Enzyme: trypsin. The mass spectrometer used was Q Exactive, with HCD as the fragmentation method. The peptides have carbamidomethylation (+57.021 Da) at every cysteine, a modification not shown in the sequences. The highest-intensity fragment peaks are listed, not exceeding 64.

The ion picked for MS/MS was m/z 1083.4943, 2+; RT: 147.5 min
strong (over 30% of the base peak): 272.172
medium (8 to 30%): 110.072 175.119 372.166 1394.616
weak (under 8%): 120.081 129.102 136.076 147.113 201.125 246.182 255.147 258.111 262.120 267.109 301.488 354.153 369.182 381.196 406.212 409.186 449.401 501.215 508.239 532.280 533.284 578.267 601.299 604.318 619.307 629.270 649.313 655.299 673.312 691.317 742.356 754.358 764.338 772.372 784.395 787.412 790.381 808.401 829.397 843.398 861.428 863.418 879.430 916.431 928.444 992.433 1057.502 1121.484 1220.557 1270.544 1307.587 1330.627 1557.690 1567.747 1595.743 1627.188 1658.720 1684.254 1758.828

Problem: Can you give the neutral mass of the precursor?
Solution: (m/z − 1.00728) × 2 = 2164.974 Da.

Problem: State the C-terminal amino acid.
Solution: The residue is arginine (R).

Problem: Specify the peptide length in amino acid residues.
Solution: The peptide has 20 residues.

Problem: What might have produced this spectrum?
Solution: GFGFVTYSSVEEVDAAM[+15.9949]NAR - 99%

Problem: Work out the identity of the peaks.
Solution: 175.119 y1, 578.267 y5, 649.313 y6, 764.338 y7, 863.418 y8, 992.433 y9, 1121.484 y10, 1220.557 y11, 1307.587 y12, 1394.616 y13, 1557.690 y14, 1658.720 y15, 262.120 b3, 409.186 b4, 772.372 b7, 928.444 y9-CH4SO, 1330.627 y13-CH4SO, 754.358 b7-H2O, 120.081 imm(F), 136.076 imm(Y)

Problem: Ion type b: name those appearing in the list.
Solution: b3, b4 and b7.